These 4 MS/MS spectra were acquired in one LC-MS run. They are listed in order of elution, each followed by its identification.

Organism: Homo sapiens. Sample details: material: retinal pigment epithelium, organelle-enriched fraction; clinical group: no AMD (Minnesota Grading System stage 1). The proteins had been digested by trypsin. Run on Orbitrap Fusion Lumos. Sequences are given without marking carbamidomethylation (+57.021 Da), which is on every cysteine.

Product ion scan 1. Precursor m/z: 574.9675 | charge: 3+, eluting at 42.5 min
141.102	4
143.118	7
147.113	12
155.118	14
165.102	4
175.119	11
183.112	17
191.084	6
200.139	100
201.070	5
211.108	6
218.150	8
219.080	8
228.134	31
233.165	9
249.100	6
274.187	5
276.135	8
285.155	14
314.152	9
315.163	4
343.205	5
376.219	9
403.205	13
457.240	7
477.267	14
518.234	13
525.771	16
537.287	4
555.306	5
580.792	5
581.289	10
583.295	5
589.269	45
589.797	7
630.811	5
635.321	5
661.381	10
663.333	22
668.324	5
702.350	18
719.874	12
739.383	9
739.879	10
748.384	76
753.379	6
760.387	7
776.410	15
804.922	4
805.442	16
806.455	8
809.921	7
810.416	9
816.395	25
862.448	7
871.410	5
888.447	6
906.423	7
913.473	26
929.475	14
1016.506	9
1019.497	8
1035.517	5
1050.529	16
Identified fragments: 147.113: y1 +K, 218.150: y2 +A, 376.219: y4 +GT, 477.267: y5 +T, 661.381: y7 +AI, 776.410: y8 +D, 913.473: y9 +H, 457.240: y9^2, 1050.529: y10 +H, 525.771: y10^2, 589.797: y11^2 +Q, 663.333: y12^2 +F, 719.874: y13^2 +L, 748.384: y14^2 +G, 804.922: y15^2 +L, 228.134: b2 +NL, 285.155: b3 +G, 753.379: b14^2, 580.792: y11-18^2, 581.289: y11-17^2, 739.383: y14-18^2, 739.879: y14-17^2, 211.108: b2-17, 929.475: b8-18, 200.139: a2, 276.135: int(FQ)
Call: NLGLFQHHDAITGTAK
Chance of being right: 0.99
Probably co-isolated: MSLNIADNNR/2 at m/z 574.28, with 175.119: y1, 219.080: b2, 403.205: y3, 518.234: y4, 589.269: y5, 702.350: y6, 816.395: y7, 1016.506: y9

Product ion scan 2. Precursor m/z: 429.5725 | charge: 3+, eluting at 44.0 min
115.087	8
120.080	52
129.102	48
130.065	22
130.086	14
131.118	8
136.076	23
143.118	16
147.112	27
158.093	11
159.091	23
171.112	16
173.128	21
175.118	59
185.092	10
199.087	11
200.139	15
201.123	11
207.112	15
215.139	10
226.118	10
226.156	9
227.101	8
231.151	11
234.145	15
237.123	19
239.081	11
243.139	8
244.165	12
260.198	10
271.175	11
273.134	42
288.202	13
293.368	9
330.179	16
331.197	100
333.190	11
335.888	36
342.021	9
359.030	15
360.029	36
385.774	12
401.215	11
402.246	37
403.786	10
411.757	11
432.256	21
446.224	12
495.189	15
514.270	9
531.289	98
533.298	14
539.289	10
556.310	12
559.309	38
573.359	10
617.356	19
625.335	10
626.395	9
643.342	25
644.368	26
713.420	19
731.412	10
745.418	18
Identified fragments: 175.118: y1 +R, 288.202: y2 +L, 402.246: y3 +N, 531.289: y4 +E, 644.368: y5 +I, 731.412: y6 +S, 243.139: b4^2, 556.310: b5 +A, 643.342: b6 +S, 158.093: y1-17, 271.175: y2-17, 514.270: y4-17, 226.118: b2-17, 539.289: b5-17, 625.335: b6-18
Call: NKLEASIENLR
Chance of being right: 0.98

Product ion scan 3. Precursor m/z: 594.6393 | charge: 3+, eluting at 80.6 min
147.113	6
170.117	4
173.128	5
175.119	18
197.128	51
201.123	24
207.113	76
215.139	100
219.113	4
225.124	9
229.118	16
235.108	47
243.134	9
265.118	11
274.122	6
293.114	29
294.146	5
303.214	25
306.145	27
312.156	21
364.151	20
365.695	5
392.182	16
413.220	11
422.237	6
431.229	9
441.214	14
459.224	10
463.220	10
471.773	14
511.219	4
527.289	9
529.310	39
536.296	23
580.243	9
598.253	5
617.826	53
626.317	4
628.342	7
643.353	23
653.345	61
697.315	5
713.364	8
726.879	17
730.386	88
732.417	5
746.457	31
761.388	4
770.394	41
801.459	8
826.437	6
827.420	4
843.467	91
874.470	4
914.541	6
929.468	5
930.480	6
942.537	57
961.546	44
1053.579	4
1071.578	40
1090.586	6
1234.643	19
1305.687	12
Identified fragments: 175.119: y1 +R, 303.214: y2 +K, 529.310: y4 +PE, 643.353: y5 +N, 730.386: y6 +S, 365.695: y6^2, 843.467: y7 +L, 422.237: y7^2, 942.537: y8 +V, 471.773: y8^2, 1071.578: y9 +E, 536.296: y9^2, 1234.643: y10 +Y, 617.826: y10^2, 1305.687: y11 +A, 653.345: y11^2, 726.879: y12^2 +F, 770.394: y13^2 +S, 243.134: b2 +EI, 713.364: y6-17, 826.437: y7-17, 1053.579: y9-18, 527.289: y9-18^2, 761.388: y13-18^2, 225.124: b2-18, 312.156: b3-18, 459.224: b4-18, 215.139: a2, 173.128: int(IS-28), 201.123: int(IS), 207.113: int(SF-28), 219.113: int(FA), 229.118: int(EV), 235.108: int(SF), 265.118: int(YE-28), 293.114: int(YE), 306.145: int(SFA), 364.151: int(AYE), 392.182: int(YEV), 463.220: int(AYEV), 511.219: int(FAYE)
Call: EISFAYEVLSNPEKR
Chance of being right: 0.99

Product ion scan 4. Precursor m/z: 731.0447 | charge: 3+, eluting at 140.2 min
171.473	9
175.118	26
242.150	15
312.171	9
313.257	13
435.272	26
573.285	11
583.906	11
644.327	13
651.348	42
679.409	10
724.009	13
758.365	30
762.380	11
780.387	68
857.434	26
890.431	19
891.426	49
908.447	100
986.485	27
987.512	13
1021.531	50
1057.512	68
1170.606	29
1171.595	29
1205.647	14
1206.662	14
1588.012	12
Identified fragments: 175.118: y1 +R, 435.272: y3 +FL, 651.348: y5 +TD, 780.387: y6 +E, 908.447: y7 +Q, 1021.531: y8 +I, 1205.647: y10 +AL, 573.285: b5, 644.327: b6 +A, 758.365: b7 +N, 857.434: b8 +V, 986.485: b9 +E, 1057.512: b10 +A, 1170.606: b11 +L, 762.380: y6-18, 890.431: y7-18, 891.426: y7-17, 242.150: int(IQ)
Call: KSDLEANVEALIQETDFLR
Chance of being right: 0.99